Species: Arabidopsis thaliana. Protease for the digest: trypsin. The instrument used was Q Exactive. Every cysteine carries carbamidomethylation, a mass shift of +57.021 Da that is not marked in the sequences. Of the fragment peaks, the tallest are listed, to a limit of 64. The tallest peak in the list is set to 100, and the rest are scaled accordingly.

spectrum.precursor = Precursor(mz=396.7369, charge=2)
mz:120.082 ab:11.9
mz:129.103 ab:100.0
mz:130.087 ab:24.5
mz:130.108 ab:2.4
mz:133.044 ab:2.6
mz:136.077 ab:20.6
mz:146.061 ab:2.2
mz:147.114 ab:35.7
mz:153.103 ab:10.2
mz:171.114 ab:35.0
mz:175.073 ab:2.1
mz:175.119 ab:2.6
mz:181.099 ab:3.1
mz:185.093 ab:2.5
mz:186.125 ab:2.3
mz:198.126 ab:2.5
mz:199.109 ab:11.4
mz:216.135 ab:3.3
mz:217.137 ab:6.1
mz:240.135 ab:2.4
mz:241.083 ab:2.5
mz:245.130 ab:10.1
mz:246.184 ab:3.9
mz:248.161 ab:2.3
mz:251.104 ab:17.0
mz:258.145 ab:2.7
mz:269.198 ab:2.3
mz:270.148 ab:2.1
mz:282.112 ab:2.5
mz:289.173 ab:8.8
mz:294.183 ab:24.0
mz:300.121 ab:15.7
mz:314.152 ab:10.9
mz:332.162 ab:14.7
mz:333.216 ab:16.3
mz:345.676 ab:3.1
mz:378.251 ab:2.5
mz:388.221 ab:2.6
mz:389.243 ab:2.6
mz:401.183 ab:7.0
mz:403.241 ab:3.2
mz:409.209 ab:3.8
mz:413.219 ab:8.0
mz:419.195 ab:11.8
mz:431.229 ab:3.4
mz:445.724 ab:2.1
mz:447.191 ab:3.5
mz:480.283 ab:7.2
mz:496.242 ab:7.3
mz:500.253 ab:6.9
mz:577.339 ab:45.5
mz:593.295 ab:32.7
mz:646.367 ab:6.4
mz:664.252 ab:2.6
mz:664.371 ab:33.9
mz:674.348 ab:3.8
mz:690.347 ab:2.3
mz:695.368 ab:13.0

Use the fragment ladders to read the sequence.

Precursor neutral mass is 791.459 Da (m/z 396.7369, charge state 2+).

In the y series, reading runs from the C-terminus and begins at water plus a proton (19.018):
y1 147.114: +128.096 = K
y2 246.184: +99.070 = V
y3 333.216: +87.032 = S
y4 480.283: +147.067 = F
y5 577.339: +97.056 = P
y6 664.371: +87.032 = S
Whole peptide (MH+) minus the last y ion: 128.10 = K

b series, read from the N-terminus, beginning at a proton (1.007):
b2 216.135: +215.128 = a gap that may be K + S (this step gives no order)
b ion 646.367: +430.232 = residues not identified by this step
From the last b ion to the whole peptide (MH+ - H2O): 128.09 = K

The spectrum matches KSPFSVK, whose calculated mass is 791.454 Da.

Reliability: firm
Ion assignments:
120.082 imm F
129.103 y1-H2O
130.087 y1-NH3
130.108 y1-H2O M+1
147.114 y1
198.126 b2-H2O
199.109 b2-NH3
216.135 b2
246.184 y2
289.173 y5^2
314.152 int SPF-H2O
332.162 int SPF
333.216 y3
388.221 precursor-NH3^2
419.195 int SPFS
431.229 int PFSV
480.283 y4
577.339 y5
646.367 b6
664.371 y6